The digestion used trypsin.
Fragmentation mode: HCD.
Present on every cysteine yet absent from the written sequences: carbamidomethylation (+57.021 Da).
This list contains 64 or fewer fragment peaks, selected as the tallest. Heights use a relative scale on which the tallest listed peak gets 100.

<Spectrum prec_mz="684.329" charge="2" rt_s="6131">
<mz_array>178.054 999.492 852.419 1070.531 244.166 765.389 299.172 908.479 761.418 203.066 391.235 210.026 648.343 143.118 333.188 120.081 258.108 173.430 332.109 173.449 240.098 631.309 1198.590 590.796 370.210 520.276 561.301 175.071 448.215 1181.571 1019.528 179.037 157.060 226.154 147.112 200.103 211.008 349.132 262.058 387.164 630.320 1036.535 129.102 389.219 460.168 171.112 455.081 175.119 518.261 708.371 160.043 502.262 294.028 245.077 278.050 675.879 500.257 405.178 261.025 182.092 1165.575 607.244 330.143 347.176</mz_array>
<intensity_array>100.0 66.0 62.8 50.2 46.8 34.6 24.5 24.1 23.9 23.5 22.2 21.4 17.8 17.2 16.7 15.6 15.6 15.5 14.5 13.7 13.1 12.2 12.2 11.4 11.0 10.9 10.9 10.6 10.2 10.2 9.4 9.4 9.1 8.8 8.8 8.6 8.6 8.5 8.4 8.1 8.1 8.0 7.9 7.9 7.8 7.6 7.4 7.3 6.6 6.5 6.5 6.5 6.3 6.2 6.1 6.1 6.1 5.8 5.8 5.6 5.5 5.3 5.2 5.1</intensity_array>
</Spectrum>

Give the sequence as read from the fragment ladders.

The precursor at m/z 684.329 with charge 2+ has a neutral mass of 1366.643 Da.

y ladder, starting at 19.018 for water plus a proton, read from the C-terminus:
y1 147.112: +128.094 = K
y2 244.166: +97.054 = P
y3 391.235: +147.069 = F
y4 520.276: +129.041 = E
y5 648.343: +128.067 = Q
y6 761.418: +113.075 = L/I
y7 908.479: +147.061 = F
y8 1036.535: +128.056 = Q
y9 1165.575: +129.040 = E
The gap from the last y ion to the whole peptide (MH+) is 202.08, which corresponds to a mass that would fit A + M, or D + S, or T + T

The b series goes from the N-terminus, and its starting value is a proton (1.007):
b2 203.066: +202.059 = a mass that would fit A + M, or D + S
b3 332.109: +129.043 = E
b4 460.168: +128.059 = Q
b5 607.244: +147.076 = F

The steps fix [202.059]EQFLQEFPK, where a mass stands for residues that they leave open. Read L as L or I.

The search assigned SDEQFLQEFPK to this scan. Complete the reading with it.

202.059 Da is SD, whose residues add up to 202.059.
Peptide mass: 1366.640 Da (calculated).

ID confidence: firm, 99%
Ion assignments: {"120.081": "immonium F", "129.102": "y1-H2O", "147.112": "y1", "175.071": "a2", "203.066": "b2", "226.154": "y2-H2O", "244.166": "y2", "332.109": "b3", "387.164": "EQF-H2O internal", "389.219": "QFL internal", "391.235": "y3", "405.178": "EQF internal", "460.168": "b4", "502.262": "y4-H2O", "518.261": "EQFL internal", "520.276": "y4", "607.244": "b5", "630.320": "y5-H2O", "631.309": "y5-NH3", "648.343": "y5", "761.418": "y6", "908.479": "y7", "1019.528": "y8-NH3", "1036.535": "y8", "1165.575": "y9"}
Apparently also in the isolation window: AVQAFSGFIDSAR, charge 2, m/z 684.85; its peaks: b2 171.112, y1 175.119, b3 299.172, y3 333.188, b4 370.210, y4 448.215, y5 561.301, y6 708.371, y7 765.389, y8 852.419, y9 999.492, y10 1070.531, y11 1198.590